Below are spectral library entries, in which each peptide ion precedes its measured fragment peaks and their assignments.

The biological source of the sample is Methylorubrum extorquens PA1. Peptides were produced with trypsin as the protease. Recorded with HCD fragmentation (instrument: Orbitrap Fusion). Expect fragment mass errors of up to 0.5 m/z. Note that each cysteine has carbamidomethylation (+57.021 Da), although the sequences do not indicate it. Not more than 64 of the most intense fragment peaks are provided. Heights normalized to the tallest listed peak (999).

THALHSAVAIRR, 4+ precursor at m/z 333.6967
[110.18,313] (Imm-H)
[111.10,133]
[129.22,281]
[130.12,220]
[131.10,148]
[143.22,180]
[147.03,188]
[157.15,204]
[159.10,197]
[166.04,92]
[167.08,218]
[175.11,568] (y1)
[181.02,124]
[195.08,227]
[204.14,183]
[209.03,227]
[216.32,156]
[222.06,128]
[236.45,90]
[237.26,89]
[239.17,288] (b2)
[245.49,104]
[251.34,142]
[254.02,98]
[265.80,113]
[267.23,208]
[268.42,214]
[282.39,155]
[286.14,116]
[291.26,137]
[292.44,94]
[298.05,506]
[299.44,163]
[300.60,90]
[304.09,999] (y8(3+))
[307.64,182]
[308.50,156]
[310.19,442] (b3)
[311.07,99]
[314.04,107]
[317.32,115]
[322.44,234]
[323.32,113]
[324.27,122] (b6(2+))
[331.32,319] (y2)
[343.35,336] (y6(2+))
[344.21,102]
[350.38,110]
[377.94,165]
[385.53,92]
[386.84,833] (y7(2+) or b11(3+))
[387.76,183]
[391.55,142]
[438.23,100]
[446.36,196]
[452.34,275]
[455.27,210] (y8(2+))
[498.36,249]
[499.26,167]
[511.98,97] (y9(2+))
[515.43,129] (y4)
[516.50,128]
[550.40,187]
[598.62,101]
Estimated confidence: firm, 99%

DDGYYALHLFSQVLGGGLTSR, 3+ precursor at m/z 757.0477
[136.11,125] (Imm-Y)
[137.02,57]
[185.15,63]
[342.05,61]
[363.28,96] (y3)
[370.29,66]
[398.50,82]
[429.49,67]
[442.67,68]
[468.12,64]
[476.09,60]
[515.09,99]
[524.77,71]
[527.04,62]
[546.22,75]
[554.36,74]
[555.97,71]
[558.81,122]
[563.22,69]
[582.16,68]
[590.47,231] (y6)
[591.32,92] (y6 isotope)
[592.78,121]
[598.33,118] (b10(2+))
[600.28,84]
[606.29,69]
[609.47,63]
[610.90,89]
[613.06,63]
[618.34,59]
[646.88,61]
[647.51,649] (y7)
[648.49,144] (y7 isotope)
[668.09,102] (y13(2+))
[678.61,56]
[685.19,68] (b6)
[694.53,109]
[705.93,117] (b12(2+))
[708.74,71]
[717.71,97]
[719.46,58]
[722.79,373]
[726.76,68]
[728.94,122]
[730.78,62]
[735.54,67]
[740.70,64]
[742.36,81]
[745.10,70]
[746.29,85]
[747.39,144]
[751.23,999] (p-18(3+))
[752.07,72]
[760.28,212] (y8)
[779.07,68]
[782.98,77]
[786.79,61]
[789.78,69]
[820.75,67]
[851.75,58]
[910.19,59] (y17(2+))
[960.29,88]
[965.88,77]
[1042.88,128]
Estimated confidence: firm, 99%

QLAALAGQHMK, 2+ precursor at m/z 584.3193
[129.09,146]
[147.08,61] (y1)
[157.09,93]
[171.29,70]
[185.17,58]
[196.09,122]
[197.17,348]
[214.17,328] (a2)
[224.24,104] (b2-18)
[242.24,227] (b2)
[268.23,157]
[278.19,145] (y2)
[295.21,107] (b3-18)
[296.26,278] (b3-17)
[297.34,58]
[313.20,176] (b3)
[339.23,104]
[340.29,81]
[352.79,62]
[366.30,154] (b4-18)
[367.24,456] (b4-17)
[368.45,56]
[392.78,76] (y7(2+))
[415.30,218] (y3)
[428.24,180] (y8(2+))
[436.59,123]
[477.45,63]
[479.23,97]
[480.46,145] (b5-17)
[482.88,70]
[488.43,71]
[497.43,209] (b5)
[513.07,78]
[518.30,67]
[518.99,58]
[520.46,77] (y10(2+))
[524.53,71]
[525.64,90]
[526.73,102]
[533.97,68]
[552.32,118]
[561.44,183]
[562.62,81]
[566.70,265]
[575.33,999] (p-18(2+))
[575.94,677]
[576.72,177]
[590.17,65]
[600.42,386] (y5)
[602.87,91]
[613.41,57]
[647.90,198]
[649.53,59]
[653.48,58] (y6-18)
[671.51,604] (y6)
[672.64,115] (y6 isotope)
[751.36,63]
[773.92,57]
[784.64,314] (y7)
[785.67,62] (y7 isotope)
[819.64,68]
[855.56,237] (y8)
[926.60,392] (y9)
[927.61,165] (y9 isotope)
Estimated confidence: firm, 99%

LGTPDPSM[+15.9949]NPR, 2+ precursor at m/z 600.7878
[129.14,23]
[143.13,26] (a2)
[159.11,44]
[171.14,64] (b2)
[181.08,27]
[185.13,45]
[199.25,26]
[213.09,266]
[226.20,80]
[227.03,43]
[228.23,28]
[254.25,24]
[272.19,139] (y2 or b3)
[296.22,187]
[320.35,20]
[327.19,27]
[329.57,24]
[351.13,23]
[359.16,544] (y6(2+))
[373.07,21]
[386.28,38] (y3)
[408.95,20]
[416.88,71]
[433.35,73]
[442.52,22]
[456.45,28]
[457.33,24]
[465.34,999] (y8(2+))
[466.21,56]
[475.00,50]
[484.28,57] (b5)
[493.09,29]
[497.97,34]
[503.30,19]
[506.87,516] (y9-18(2+))
[512.43,21]
[515.74,212] (y9(2+))
[521.90,22]
[535.46,139] (y10-18(2+))
[542.39,47]
[551.25,19]
[554.36,24]
[556.40,30]
[560.11,46]
[567.32,22]
[577.36,30]
[578.89,31]
[579.57,21]
[581.33,24] (b6)
[582.92,33]
[591.30,23]
[591.99,244] (p-18(2+))
[594.63,25]
[620.51,30]
[653.50,195]
[691.76,22]
[717.44,690] (y6)
[718.44,131] (y6 isotope)
[768.35,22]
[832.53,71] (y7)
[865.62,45]
[876.71,37]
[929.55,158] (y8 or b9)
[930.53,36]
Estimated confidence: firm, 99%